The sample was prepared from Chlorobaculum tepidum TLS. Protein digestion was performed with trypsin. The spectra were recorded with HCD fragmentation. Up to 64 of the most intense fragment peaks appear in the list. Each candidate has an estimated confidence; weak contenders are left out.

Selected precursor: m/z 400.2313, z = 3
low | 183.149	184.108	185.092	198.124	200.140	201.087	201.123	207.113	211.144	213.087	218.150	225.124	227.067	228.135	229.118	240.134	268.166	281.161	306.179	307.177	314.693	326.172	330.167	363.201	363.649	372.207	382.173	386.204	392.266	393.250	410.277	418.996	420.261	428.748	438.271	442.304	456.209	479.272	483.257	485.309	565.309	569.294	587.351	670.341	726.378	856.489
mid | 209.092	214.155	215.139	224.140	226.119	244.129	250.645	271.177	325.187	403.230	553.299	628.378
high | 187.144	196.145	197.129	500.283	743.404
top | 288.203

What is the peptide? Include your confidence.
1) QITIDKPDIR, probability 99%

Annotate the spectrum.
185.092 -> PD-CO internal, 187.144 -> IT-CO internal, 197.129 -> IT-H2O internal, 201.123 -> ID-CO internal, 213.087 -> PD internal, 214.155 -> a2, 215.139 -> IT internal, 224.140 -> b2-H2O, 225.124 -> b2-NH3, 229.118 -> ID internal, 244.129 -> DK internal, 250.645 -> y4^2, 271.177 -> y2-NH3, 288.203 -> y2, 306.179 -> y5-NH3^2, 314.693 -> y5^2, 325.187 -> b3-H2O, 326.172 -> b3-NH3, 330.167 -> TID internal, 363.201 -> y6-H2O^2, 372.207 -> y6^2, 386.204 -> y3-NH3, 403.230 -> y3, 428.748 -> y7^2, 438.271 -> b4-H2O, 456.209 -> DKPD internal, 479.272 -> y8^2, 483.257 -> y4-NH3, 500.283 -> y4, 553.299 -> b5-H2O, 628.378 -> y5, 726.378 -> y6-NH3, 743.404 -> y6, 856.489 -> y7

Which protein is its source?
ATP-dependent zinc metalloprotease FtsH (ftsH-2, Q8KFM5), residues 373 to 382.

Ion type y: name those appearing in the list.
y2, y3, y4, y5, y6, y7 and y8.